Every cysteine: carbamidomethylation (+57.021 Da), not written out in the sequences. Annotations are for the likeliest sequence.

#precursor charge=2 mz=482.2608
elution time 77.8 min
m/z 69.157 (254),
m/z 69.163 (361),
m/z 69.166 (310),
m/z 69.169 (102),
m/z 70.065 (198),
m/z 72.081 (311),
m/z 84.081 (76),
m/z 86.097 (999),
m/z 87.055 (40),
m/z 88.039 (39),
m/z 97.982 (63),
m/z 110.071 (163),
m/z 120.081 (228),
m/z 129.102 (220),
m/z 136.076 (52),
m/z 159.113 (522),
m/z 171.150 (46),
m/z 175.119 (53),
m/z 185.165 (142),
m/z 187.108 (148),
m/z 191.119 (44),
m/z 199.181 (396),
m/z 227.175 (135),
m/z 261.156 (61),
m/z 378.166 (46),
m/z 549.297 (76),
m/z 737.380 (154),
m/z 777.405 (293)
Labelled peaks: y1+ at 175.119; y5+ at 549.297; y7+ at 777.405; b2+ at 187.108; a2+ at 159.113; immonium V at 72.081; immonium L/I at 86.097; immonium D at 88.039
ID: SVDLSSISR [strong]
Modified residues: none; Backbone bonds with an ion: 3 of 8; Source protein: Uncharacterized protein (CELE_ZK1058.9, C9IY21); Protein positions: 102-110; Species: Caenorhabditis elegans; Neutral mass: 962.507 Da; Residues the ladder does not order: S1-V2, D3-L4, S5-S8

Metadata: Taxon: Caenorhabditis elegans. Recorded for this sample: material: whole animals, neuronal proteins labelled by TurboID; genotype: pkc-1(nj3) loss of function; pan-neuronal TurboID; time: young adult; extract: streptavidin-enriched proteins, total peptides. The protease here was trypsin. Setup: Q Exactive HF, HCD.